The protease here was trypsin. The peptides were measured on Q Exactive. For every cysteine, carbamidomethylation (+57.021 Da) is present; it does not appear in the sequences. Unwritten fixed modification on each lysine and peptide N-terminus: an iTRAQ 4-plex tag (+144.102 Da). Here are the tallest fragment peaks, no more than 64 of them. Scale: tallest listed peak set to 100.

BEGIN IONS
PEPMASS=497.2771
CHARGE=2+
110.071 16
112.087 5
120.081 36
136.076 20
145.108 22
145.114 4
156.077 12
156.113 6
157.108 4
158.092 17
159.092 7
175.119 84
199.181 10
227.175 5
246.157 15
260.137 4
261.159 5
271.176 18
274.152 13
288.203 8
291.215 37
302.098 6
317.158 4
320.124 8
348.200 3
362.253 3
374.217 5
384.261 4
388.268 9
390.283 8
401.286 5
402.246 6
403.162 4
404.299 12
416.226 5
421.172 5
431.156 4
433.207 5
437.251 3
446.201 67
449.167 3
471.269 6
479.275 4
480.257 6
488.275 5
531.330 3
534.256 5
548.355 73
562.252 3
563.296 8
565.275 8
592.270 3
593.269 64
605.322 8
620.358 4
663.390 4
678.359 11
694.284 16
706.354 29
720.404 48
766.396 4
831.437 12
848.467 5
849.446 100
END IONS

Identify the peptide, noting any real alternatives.
- EGDFLLR: fairly high, 85%
- EGDFLIR: very low, 15%
Mass alone cannot separate the I and L versions.

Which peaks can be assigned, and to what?
175.119 y1, 548.355 y4, 446.201 b3, 593.269 b4, 720.404 y6, 120.081 imm. F, 706.354 b5, 145.108 cleaved tag, 271.176 y2-NH3, 158.092 y1-NH3, 246.157 a1, 274.152 b1, 678.359 a5, 199.181 internal LL-CO, 565.275 a4, 320.124 internal GDF, 288.203 y2, 112.087 imm. R-NH3, 401.286 y3, 261.159 internal FL, 433.207 internal GDFL, 488.275 p-H2O^2, 227.175 internal LL, 384.261 y3-NH3, 157.108 y1-H2O, 531.330 y4-NH3

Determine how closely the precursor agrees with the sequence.
From the calculated m/z, 497.2779, an error of -1.6 ppm follows.

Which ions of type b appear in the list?
b1, b3, b4 and b5.

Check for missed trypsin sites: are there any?
None were missed.

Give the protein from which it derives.
Calpain-1 catalytic subunit (Capn1, O35350), residues 505 to 511 (not unique: other genes encoding it, 3).